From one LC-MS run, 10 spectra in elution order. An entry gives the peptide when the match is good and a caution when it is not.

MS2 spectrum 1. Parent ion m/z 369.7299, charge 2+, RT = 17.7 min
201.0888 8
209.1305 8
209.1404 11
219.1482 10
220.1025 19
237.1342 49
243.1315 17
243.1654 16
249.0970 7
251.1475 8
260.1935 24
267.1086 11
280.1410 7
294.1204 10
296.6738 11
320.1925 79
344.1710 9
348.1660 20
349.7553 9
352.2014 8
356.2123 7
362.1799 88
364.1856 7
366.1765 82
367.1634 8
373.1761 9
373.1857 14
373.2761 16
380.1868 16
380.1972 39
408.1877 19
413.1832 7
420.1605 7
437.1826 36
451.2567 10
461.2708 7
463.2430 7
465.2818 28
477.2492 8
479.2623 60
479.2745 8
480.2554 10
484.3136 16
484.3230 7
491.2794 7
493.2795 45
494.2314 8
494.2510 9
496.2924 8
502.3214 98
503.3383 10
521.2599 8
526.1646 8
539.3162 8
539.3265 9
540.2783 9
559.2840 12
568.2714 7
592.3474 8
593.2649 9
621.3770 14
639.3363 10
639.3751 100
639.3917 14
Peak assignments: -
Call: none found

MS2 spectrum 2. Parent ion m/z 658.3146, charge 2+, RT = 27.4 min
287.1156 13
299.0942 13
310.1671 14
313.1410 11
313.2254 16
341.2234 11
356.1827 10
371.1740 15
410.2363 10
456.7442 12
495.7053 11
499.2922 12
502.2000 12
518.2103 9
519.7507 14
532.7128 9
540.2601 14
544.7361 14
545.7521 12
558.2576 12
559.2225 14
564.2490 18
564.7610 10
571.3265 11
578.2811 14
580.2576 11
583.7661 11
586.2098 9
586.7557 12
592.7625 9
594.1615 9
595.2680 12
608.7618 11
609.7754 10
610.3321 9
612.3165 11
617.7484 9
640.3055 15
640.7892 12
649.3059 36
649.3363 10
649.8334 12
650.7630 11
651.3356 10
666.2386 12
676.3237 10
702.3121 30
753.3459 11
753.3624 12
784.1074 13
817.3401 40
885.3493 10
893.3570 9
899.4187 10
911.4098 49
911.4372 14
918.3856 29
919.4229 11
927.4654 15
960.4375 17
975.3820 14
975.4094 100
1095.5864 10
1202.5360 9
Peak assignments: -
Call: no confident match

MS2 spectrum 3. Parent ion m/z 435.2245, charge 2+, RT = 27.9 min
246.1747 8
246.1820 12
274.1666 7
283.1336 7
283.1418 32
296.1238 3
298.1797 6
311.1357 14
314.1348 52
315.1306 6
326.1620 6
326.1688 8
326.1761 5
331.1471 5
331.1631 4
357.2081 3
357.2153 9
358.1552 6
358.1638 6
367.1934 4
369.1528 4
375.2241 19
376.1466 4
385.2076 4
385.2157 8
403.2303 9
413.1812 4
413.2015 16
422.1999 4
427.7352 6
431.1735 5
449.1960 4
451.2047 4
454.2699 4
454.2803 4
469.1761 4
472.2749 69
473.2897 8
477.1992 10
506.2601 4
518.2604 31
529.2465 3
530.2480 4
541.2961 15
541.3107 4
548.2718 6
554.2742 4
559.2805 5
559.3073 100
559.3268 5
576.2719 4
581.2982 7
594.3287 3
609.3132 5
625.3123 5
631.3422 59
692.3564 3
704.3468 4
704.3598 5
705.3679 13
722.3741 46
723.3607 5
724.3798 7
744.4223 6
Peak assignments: y2 246.1820, y3 375.2241, y4 472.2749, y5 559.3073, y6 722.3741, b2 311.1357, y3-H2O 357.2153, y4-H2O 454.2699, y5-H2O 541.2961, y6-H2O 704.3598, a2 283.1418, SPE-H2O internal 296.1238, SPE internal 314.1348, PEV internal 326.1688, SPEV internal 413.2015, YSPE internal 477.1992
Call: FYSPEVK
Estimated confidence: 0.90
PTMs: none; Molecular formula: C42H60N8O12; Theoretical neutral mass: 868.4331 Da; Matched intensity: 56%

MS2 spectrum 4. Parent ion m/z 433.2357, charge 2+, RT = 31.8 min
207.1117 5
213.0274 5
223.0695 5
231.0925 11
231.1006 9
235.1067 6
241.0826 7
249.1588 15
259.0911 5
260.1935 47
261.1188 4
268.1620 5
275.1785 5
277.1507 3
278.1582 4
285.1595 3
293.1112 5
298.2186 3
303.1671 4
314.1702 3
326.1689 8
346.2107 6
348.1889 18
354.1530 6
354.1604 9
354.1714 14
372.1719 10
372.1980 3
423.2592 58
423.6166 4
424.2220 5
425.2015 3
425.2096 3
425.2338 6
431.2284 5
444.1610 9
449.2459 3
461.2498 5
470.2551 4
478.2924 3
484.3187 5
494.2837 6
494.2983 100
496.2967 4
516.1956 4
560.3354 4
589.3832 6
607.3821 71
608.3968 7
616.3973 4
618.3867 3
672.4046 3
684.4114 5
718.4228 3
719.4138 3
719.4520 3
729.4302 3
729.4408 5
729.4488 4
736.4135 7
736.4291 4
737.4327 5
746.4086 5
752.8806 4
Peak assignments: y2 260.1935, y3 423.2592, y4 494.2983, y5 607.3821, y6 736.4291, b2 259.0911, b3 372.1719, y6-H2O 718.4228, b2-H2O 241.0826, b3-H2O 354.1714, b4-H2O 425.2015, a2 231.1006, AY-CO internal 207.1117, AY internal 235.1067, ELA internal 314.1702, LAY internal 348.1889
Call: EELAYLK
Estimated confidence: 0.75

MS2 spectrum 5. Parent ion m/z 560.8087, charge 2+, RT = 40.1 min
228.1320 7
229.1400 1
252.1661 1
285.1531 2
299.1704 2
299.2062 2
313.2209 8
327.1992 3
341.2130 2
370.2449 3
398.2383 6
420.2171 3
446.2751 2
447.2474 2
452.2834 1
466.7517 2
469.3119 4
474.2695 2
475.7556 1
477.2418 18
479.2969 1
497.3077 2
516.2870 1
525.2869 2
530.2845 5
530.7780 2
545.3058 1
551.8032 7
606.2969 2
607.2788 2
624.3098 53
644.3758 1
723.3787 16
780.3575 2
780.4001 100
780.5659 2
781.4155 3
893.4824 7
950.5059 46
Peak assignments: -
Call: no reliable match

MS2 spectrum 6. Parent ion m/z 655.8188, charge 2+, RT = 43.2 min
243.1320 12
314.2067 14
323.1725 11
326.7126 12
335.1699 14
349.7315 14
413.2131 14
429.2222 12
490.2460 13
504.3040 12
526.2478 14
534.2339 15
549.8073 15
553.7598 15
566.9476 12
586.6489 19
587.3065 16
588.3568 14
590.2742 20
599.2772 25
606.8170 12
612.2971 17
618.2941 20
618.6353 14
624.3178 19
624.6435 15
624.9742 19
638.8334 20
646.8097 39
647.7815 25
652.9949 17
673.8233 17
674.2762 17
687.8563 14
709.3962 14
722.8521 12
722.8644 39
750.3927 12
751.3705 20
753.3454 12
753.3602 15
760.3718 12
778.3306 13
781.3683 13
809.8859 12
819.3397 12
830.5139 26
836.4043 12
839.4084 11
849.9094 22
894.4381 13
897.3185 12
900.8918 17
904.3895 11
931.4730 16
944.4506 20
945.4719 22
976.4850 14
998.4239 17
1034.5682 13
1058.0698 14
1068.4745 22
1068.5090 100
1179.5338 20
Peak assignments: y5 624.3178, y6 753.3602, y9 1068.5090, y10^2 599.2772, b2 243.1320, y9-NH3^2 526.2478, y10-H2O 1179.5338, y10-H2O^2 590.2742, prec-H2O^2 646.8097
Call: IESDLEC[+57.0215]GFLK
Estimated confidence: 0.85
PTMs: carbamidomethylation on C7; Molecular formula: C57H91N13O20S; Theoretical neutral mass: 1309.6224 Da; Matched intensity: 24%

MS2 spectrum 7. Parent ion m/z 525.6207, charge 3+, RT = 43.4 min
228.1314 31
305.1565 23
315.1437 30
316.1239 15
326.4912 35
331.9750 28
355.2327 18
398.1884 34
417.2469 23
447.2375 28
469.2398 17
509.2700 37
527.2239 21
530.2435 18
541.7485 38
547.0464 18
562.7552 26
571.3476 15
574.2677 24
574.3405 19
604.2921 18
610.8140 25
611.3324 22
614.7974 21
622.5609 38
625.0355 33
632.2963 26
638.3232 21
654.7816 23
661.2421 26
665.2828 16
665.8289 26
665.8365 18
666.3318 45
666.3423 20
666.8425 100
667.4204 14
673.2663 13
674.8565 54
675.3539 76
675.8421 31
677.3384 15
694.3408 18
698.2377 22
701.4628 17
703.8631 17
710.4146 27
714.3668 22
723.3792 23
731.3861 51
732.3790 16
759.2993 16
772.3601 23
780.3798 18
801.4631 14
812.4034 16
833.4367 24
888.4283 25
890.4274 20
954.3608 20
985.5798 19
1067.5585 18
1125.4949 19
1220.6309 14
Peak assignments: -
Call: no confident match

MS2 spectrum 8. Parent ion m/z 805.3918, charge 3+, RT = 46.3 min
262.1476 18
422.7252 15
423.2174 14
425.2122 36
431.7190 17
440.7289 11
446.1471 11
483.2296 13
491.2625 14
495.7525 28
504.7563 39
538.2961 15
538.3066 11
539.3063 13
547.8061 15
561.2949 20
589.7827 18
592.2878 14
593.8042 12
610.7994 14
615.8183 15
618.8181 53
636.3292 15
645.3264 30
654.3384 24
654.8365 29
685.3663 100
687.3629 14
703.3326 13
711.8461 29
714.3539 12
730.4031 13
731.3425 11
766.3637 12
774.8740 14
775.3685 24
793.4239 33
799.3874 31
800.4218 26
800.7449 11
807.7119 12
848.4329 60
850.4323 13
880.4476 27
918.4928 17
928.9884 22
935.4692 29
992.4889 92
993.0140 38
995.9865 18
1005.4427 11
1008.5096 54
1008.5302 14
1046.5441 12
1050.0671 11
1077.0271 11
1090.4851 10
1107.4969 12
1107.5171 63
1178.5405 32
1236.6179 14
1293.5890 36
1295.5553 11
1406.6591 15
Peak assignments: -
Call: no peptide assigned

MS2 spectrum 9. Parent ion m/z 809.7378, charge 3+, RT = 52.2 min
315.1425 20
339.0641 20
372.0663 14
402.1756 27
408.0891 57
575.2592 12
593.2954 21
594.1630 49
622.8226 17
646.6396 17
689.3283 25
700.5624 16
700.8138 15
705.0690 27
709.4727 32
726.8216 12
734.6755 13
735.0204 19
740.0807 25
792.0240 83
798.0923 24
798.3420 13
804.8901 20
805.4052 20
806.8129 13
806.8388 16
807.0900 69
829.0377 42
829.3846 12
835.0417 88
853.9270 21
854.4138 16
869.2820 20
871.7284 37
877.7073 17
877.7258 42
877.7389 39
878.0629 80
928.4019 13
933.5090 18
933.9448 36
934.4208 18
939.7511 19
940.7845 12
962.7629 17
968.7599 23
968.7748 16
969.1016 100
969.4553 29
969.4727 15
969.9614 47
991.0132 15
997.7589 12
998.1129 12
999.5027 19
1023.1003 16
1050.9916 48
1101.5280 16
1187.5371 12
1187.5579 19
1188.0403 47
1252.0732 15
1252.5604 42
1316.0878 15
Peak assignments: -
Call: unidentified

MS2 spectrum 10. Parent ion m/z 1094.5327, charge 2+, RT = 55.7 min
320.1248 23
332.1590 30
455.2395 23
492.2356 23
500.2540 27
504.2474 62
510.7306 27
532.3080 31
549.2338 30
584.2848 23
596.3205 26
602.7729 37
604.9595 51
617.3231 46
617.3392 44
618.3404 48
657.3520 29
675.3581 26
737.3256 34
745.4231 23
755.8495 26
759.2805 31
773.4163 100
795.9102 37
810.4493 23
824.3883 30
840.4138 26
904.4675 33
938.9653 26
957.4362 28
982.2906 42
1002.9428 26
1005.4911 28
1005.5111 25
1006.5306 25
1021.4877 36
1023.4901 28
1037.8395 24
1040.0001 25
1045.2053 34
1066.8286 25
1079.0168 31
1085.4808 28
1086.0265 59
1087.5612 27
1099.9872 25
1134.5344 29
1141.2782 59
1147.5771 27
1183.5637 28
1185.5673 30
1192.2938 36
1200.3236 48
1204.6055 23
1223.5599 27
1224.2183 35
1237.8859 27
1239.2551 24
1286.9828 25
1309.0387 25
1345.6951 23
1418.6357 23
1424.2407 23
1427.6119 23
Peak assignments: -
Call: no confident match

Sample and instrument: Source species: Candidatus Lokiarchaeum ossiferum. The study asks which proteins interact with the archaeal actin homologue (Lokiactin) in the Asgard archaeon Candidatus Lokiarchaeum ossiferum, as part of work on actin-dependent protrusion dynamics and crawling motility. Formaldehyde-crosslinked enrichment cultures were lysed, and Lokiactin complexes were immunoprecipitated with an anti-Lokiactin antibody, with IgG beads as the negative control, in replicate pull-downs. Sample conditions: material: formaldehyde-crosslinked cell lysate; treatment: IgG beads (control); extract: immunoprecipitation, on-bead digest. The digesting enzyme was trypsin. MS/MS acquired on timsTOF HT.